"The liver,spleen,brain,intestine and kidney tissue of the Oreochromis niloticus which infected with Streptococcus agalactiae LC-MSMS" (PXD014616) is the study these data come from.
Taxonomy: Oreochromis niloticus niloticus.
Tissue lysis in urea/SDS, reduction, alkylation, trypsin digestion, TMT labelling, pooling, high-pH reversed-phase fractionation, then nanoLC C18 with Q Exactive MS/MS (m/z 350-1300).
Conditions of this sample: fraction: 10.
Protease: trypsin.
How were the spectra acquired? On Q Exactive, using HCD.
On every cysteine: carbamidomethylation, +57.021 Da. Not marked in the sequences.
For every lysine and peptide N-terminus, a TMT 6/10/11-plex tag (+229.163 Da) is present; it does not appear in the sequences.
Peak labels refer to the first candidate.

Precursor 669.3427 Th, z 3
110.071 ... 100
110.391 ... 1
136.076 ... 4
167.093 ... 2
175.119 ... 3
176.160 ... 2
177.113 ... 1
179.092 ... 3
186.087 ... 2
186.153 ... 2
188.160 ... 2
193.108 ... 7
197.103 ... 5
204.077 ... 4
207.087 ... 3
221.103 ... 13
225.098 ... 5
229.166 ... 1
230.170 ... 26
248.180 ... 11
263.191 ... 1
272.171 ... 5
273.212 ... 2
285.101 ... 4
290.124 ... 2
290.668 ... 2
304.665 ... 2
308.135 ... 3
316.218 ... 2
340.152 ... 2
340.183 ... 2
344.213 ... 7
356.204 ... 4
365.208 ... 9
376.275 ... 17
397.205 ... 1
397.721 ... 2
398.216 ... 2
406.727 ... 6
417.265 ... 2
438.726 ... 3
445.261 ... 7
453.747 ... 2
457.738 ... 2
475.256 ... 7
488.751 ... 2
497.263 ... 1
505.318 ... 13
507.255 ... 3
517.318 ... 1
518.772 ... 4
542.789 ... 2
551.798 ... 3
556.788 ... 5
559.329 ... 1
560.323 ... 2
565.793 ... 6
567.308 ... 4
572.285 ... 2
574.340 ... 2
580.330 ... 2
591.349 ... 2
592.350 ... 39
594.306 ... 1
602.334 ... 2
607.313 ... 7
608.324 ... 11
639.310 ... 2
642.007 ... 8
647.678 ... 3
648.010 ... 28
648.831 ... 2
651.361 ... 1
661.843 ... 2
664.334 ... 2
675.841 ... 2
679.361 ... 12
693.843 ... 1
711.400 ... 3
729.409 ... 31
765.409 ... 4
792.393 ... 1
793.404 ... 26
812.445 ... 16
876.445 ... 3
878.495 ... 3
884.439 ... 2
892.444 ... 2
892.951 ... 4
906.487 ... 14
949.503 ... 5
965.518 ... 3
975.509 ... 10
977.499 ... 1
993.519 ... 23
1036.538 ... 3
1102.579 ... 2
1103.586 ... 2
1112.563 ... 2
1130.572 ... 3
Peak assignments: 376.28 -> y1, 505.32 -> y2, 592.35 -> y3, 729.41 -> y4, 365.21 -> y4++, 876.45 -> y5, 438.73 -> y5++, 507.26 -> y6++, 607.31 -> y8++, 664.33 -> y9++, 344.21 -> b1, 445.26 -> b2, 608.32 -> b3, 679.36 -> b4, 793.40 -> b5, 906.49 -> b6, 993.52 -> b7, 1130.57 -> b8, 565.79 -> b8++, 639.31 -> b9++, 574.34 -> y3-H2O, 711.40 -> y4-H2O, 356.20 -> y4-H2O++, 812.45 -> y5-CH4SO, 406.73 -> y5-CH4SO++, 949.50 -> y6-CH4SO, 475.26 -> y6-CH4SO++, 1036.54 -> y7-CH4SO, 975.51 -> b7-H2O, 1112.56 -> b8-H2O, 556.79 -> b8-H2O++, 316.22 -> a1, 417.27 -> a2, 580.33 -> a3, 651.36 -> a4, 765.41 -> a5, 878.50 -> a6, 965.52 -> a7, 1102.58 -> a8, 648.01 -> parent-CH4SO+++, 186.09 -> int(AN), 197.10 -> int(SH-CO), 207.09 -> int(SH-H2O), 225.10 -> int(SH), 285.10 -> int(HM[Oxidation]), 110.07 -> immonium H, 136.08 -> immonium Y, 230.17 -> intact tag, 1103.59 -> a8 M+1
First choice: NTYANLSHM[Oxidation]HSEK
Estimated confidence: very strong
Modified residues: oxidation on M9
Elemental formula: C80[13C]8H138N22[15N]2O27S
Calculated monoisotopic mass: 2005.0093 Da
Share of listed intensity explained: 78%
Bonds covered: 12 of 12
Measured neutral mass: 2005.006 Da